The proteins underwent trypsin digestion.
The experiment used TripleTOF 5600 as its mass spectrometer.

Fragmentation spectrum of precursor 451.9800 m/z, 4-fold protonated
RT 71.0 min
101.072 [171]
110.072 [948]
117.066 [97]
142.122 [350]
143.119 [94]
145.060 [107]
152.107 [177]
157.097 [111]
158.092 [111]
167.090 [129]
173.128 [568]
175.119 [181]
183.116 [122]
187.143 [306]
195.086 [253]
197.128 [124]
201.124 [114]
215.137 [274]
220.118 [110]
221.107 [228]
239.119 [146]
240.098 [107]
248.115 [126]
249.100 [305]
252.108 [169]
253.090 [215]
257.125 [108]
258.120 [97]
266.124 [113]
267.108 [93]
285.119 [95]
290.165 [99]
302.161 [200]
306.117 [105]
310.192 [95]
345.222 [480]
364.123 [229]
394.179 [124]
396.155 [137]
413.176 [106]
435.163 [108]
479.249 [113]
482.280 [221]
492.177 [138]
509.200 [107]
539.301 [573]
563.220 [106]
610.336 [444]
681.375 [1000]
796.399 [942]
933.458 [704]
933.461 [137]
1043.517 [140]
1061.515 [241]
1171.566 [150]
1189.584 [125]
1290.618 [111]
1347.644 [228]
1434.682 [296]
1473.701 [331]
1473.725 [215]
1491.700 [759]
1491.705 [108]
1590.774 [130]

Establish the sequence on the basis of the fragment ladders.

The precursor has m/z 451.9800 and charge 4+, which gives a neutral mass of 1803.891 Da.

y ions, from the C-terminus, starting at water plus a proton (19.018):
y1 175.119: +156.101 = R
y3 345.222: +170.103 = possibly A + V, or G + L/I (order not shown)
y4 482.280: +137.058 = H
y5 539.301: +57.021 = G
y6 610.336: +71.035 = A
y7 681.375: +71.039 = A
y8 796.399: +115.024 = D
y9 933.461: +137.062 = H
y10 1061.515: +128.054 = Q
y11 1189.584: +128.069 = Q
y12 1290.618: +101.034 = T
y13 1347.644: +57.026 = G
y14 1434.682: +87.038 = S
y15 1491.705: +57.023 = G
y16 1590.774: +99.069 = V
What is left from the last y ion to MH+: 214.12 = possibly L/I + T (order not shown)

That gives <214.12>VGSGTQQHDAAGH<170.103>R; these steps do not settle the rest.

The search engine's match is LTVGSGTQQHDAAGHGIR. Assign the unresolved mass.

- LT: calculated 214.132, observed 214.12
- GI: calculated 170.106, observed 170.103
Calculated mass 1803.898 Da; observed 1803.891 Da.

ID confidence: confident, 99%
Marked peaks:
- immonium Q, 101.072
- immonium H, 110.072
- int GS-28, 117.066
- int GS, 145.060
- int VG, 157.097
- y1-17, 158.092
- int GH-28, 167.090
- int TV-28, 173.128
- y1, 175.119
- a2, 187.143
- int GH, 195.086
- b2-18, 197.128
- int TV, 201.124
- b2, 215.137
- int GHG, 252.108
- int HD, 253.090
- int QQ, 257.125
- int QH, 266.124
- y3, 345.222
- int QQH, 394.179
- y4, 482.280
- y5, 539.301
- y6, 610.336
- y7, 681.375
- y8, 796.399
- y9, 933.461
- y10-18, 1043.517
- y10, 1061.515
- y11-18, 1171.566
- y11, 1189.584
- y12, 1290.618
- y13, 1347.644
- y14, 1434.682
- y15-18, 1473.701
- y15, 1491.705
- y16, 1590.774